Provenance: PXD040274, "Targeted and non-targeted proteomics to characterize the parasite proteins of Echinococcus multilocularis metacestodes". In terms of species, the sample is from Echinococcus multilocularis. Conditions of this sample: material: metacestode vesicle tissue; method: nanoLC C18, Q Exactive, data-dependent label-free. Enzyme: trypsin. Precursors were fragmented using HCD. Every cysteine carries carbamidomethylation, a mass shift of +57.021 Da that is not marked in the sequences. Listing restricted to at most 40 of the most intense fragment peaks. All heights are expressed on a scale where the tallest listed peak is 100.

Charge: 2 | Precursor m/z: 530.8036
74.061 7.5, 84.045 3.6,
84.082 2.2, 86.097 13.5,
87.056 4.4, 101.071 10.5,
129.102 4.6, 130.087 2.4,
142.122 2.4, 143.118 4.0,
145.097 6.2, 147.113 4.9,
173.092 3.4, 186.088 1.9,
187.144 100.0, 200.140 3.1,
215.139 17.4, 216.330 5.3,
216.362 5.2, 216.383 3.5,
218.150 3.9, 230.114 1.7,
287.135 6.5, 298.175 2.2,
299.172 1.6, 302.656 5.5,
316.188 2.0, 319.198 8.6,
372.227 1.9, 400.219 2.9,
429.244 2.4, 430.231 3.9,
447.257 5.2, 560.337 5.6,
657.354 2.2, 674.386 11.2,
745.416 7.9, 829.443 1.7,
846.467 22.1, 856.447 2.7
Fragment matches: y(1) +K (147.11) | y(2) +A (218.15) | y(3) +T (319.20) | y(4) +Q (447.26) | y(5) +I (560.34) | y(6) +N (674.39) | y(7) +A (745.42) | y(8) +T (846.47) | b(2) +TL (215.14) | b(3) +T (316.19) | y(1)-H2O (129.10) | y(1)-NH3 (130.09) | y(2)-H2O (200.14) | y(4)-H2O (429.24) | y(4)-NH3 (430.23) | y(6)-NH3 (657.35) | y(8)-NH3 (829.44) | b(3)-H2O (298.18) | a(1) (74.06) | a(2) (187.14) | int. TA-CO (145.10) | int. TA (173.09) | int. AN (186.09) | int. QT (230.11) | int. TAN (287.14) | int. ANI (299.17) | int. LTAN (400.22) | imm(Q-NH3) (84.05) | imm(K-NH3) (84.08) | imm(L/I) (86.10) | imm(N) (87.06) | imm(Q) (101.07)
Proposed peptides:
  TLTANIQTAK [0.99]
Mods: none | Molecular formula: C45H81N13O16 | Precursor mass error: +0.2 ppm | Species: Echinococcus multilocularis | Neutral mass: 1059.593 Da | Residues whose order the peaks leave open: T1-L2